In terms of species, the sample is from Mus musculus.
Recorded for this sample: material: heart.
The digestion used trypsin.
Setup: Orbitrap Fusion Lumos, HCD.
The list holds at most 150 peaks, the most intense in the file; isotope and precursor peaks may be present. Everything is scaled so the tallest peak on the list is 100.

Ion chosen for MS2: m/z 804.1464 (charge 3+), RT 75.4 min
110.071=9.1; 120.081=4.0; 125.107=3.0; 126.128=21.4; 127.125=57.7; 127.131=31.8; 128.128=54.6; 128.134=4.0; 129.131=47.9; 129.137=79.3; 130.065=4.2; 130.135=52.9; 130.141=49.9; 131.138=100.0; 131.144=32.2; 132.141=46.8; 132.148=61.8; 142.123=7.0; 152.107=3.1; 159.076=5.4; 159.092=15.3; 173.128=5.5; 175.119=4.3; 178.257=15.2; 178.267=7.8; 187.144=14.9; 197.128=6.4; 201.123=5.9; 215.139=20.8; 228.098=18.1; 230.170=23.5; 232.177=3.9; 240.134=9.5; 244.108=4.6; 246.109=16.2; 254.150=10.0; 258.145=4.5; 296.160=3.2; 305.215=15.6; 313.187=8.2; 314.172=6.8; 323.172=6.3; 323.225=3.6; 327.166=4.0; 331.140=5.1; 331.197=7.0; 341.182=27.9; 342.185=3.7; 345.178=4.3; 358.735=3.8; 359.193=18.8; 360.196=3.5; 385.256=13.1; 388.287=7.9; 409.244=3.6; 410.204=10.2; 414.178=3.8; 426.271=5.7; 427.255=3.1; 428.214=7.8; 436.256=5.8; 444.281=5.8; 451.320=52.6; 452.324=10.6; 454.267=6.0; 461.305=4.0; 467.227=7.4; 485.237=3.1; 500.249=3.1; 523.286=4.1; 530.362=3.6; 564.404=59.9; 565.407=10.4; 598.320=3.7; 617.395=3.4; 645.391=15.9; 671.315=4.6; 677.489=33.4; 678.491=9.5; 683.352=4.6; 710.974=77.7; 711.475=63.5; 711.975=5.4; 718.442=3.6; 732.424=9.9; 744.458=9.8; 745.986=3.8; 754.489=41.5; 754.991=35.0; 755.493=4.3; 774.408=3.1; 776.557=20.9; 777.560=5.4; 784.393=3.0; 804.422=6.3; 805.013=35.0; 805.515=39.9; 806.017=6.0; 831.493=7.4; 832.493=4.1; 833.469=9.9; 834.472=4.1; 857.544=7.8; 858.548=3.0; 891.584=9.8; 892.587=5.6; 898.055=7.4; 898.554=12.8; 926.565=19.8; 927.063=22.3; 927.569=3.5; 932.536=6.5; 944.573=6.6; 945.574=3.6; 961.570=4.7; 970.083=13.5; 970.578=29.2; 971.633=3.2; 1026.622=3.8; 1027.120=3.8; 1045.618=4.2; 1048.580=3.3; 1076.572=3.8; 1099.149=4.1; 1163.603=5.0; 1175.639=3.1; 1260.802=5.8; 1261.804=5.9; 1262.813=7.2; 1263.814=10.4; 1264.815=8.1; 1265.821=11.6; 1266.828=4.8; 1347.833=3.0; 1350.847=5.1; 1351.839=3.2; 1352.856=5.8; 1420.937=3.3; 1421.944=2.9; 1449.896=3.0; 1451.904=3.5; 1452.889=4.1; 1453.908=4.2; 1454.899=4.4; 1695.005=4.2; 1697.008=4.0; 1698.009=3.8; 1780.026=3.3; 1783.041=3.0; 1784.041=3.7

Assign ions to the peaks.
y1 +K(+304.21) (451.32); y2 +L (564.40); y3 +I (677.49); y4 +V (776.56); y5 +D (891.58); y7 +PK(+304.21) (1420.94); y7(2+) (710.97); y8(2+) +S (754.49); y10(2+) +WT (898.06); y11(2+) +G (926.57); y12(2+) +S (970.08); y13(2+) +L (1026.62); b2 +LT (215.14); b4 +GS (359.19); y12-NH3(2+) (961.57); b2-H2O (197.13); b3-H2O (254.15); b4-H2O (341.18); b5-H2O (454.27); b7-H2O (598.32); b8-H2O (784.39); a2 (187.14); a4 (331.20); internal-TG (159.08); internal-SL-CO (173.13); internal-SL (201.12); internal-TGS-H2O (228.10); internal-GSL-H2O (240.13); internal-GW (244.11); internal-TGS (246.11); internal-GSL (258.15); internal-SGW (331.14); internal-GSLS (345.18); internal-PK(+304.21) (530.36); internal-SPK(+304.21) (617.40); internal-PK(+304.21)D (645.39); internal-TSPK(+304.21) (718.44); internal-SPK(+304.21)D (732.42); internal-PK(+304.21)DV (744.46); internal-PK(+304.21)DVI (857.54); immonium W (159.09); cleaved tag (305.22); reporter ion (126.13); reporter ion (127.13); reporter ion (127.13); reporter ion (128.13); reporter ion (128.13); reporter ion (129.13); reporter ion (129.14); reporter ion (130.14); reporter ion (130.14); reporter ion (131.14); reporter ion (131.14); reporter ion (132.14); reporter ion (132.15); b4-H2O+i (342.19); b4+i (360.20); y1+i (452.32); y2+i (565.41); y3+i (678.49); y7(2+)+i (711.48); y7(2+)+2i (711.98); y8(2+)+i (754.99); y8(2+)+2i (755.49); y4+i (777.56); internal-PK(+304.21)DVI+i (858.55); y5+i (892.59); y10(2+)+i (898.55); y11(2+)+i (927.06); y11(2+)+2i (927.57); y12(2+)+i (970.58); y13(2+)+i (1027.12); y7+i (1421.94)

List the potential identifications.
LTGSLSGWTSPK(+304.21)DVILK(+304.21)
Confidence: 0.99
Alternative assignments: nothing close

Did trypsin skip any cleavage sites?
1 altogether: after K12.